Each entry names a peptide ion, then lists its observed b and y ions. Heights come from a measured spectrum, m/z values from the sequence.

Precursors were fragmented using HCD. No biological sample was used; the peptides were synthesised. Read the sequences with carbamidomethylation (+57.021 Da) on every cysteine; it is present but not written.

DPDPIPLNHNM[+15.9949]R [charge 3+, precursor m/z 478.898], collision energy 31
175.119/314 = y1
213.087/397 = b2
287.132/43 = y4²⁺
322.154/34 = y2
328.114/169 = b3
344.153/34 = y5²⁺
400.695/29 = y6²⁺
425.167/10 = b4
449.222/999 = y7²⁺
505.764/78 = y8²⁺
554.290/172 = y9²⁺
573.256/63 = y4
611.803/65 = y10²⁺
687.299/112 = y5
800.383/28 = y6
897.436/293 = y7
1010.520/3 = y8

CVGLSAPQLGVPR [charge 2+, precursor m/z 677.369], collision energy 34
175.119/135 = y1
260.106/263 = b2
272.172/180 = y2
317.128/535 = b3
371.240/13 = y3
383.732/28 = y7²⁺
428.262/71 = y4
430.212/45 = b4
517.244/11 = b5
541.346/48 = y5
669.404/29 = y6
766.457/699 = y7
837.494/289 = y8
924.526/836 = y9
1037.610/129 = y10
1094.632/999 = y11
1193.700/18 = y12

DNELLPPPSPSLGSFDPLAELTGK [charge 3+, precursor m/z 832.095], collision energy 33
147.113/67 = y1
204.134/137 = y2
230.077/499 = b2
305.182/227 = y3
359.120/999 = b3
414.745/66 = y8²⁺
418.266/158 = y4
472.204/520 = b4
547.309/97 = y5
585.288/123 = b5
618.346/139 = y6
682.341/41 = b6
731.430/39 = y7
766.404/71 = y15²⁺
779.393/35 = b7
828.483/528 = y8
858.446/37 = y17²⁺
906.973/464 = y18²⁺
943.509/139 = y9
955.499/400 = y19²⁺
1090.578/73 = y10
1177.610/62 = y11
1234.631/203 = y12
1347.715/42 = y13
1531.800/70 = y15
1715.885/75 = y17
1812.938/18 = y18